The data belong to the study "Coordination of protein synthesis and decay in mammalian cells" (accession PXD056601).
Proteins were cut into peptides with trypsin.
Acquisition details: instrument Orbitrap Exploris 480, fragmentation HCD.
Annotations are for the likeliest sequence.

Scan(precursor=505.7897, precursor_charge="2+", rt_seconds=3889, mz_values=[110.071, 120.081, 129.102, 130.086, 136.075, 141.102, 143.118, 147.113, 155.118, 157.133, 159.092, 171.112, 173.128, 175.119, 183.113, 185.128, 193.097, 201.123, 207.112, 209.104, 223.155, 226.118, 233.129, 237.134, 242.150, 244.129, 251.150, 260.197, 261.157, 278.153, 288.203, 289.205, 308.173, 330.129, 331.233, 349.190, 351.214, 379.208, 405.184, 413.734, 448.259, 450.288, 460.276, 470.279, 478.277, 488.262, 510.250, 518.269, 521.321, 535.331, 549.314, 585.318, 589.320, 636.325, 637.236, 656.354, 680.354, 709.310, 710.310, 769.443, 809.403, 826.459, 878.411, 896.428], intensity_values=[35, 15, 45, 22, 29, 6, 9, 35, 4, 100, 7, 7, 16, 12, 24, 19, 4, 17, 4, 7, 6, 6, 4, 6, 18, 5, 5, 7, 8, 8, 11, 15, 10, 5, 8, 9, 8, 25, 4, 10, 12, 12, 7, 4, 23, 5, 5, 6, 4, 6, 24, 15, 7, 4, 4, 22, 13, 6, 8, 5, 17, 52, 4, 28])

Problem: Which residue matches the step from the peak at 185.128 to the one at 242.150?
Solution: It works out to 57.022, which fits glycine (G) (residue mass 57.021).

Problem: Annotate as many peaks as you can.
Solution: y(1) (147.11), y(2) (278.15), y(3) (349.19), y(4) (448.26), y(5) (585.32), y(6) (656.35), y(7) (769.44), y(8) (826.46), y(8)²⁺ (413.73), y(9)²⁺ (470.28), b(2) (185.13), b(3) (242.15), y(1)-H2O (129.10), y(1)-NH3 (130.09), a(2) (157.13), int(IG-CO) (143.12), int(IG) (171.11), int(AH) (209.10), int(HV) (237.13), int(AHV) (308.17), int(GLAH) (379.21), immonium H (110.07)

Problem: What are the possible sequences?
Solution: AIGLAHVAMK (confidence 90%)

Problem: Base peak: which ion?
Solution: m/z 157.133, ion a(2), the first 2 residues (AI), charge 1+, minus CO.

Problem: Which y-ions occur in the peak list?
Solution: y1, y2, y3, y4, y5, y6, y7, y8 and y9.

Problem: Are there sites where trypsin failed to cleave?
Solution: None present.

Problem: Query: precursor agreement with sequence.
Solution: Calculation gives m/z 505.7944, hence an error of -9.3 ppm.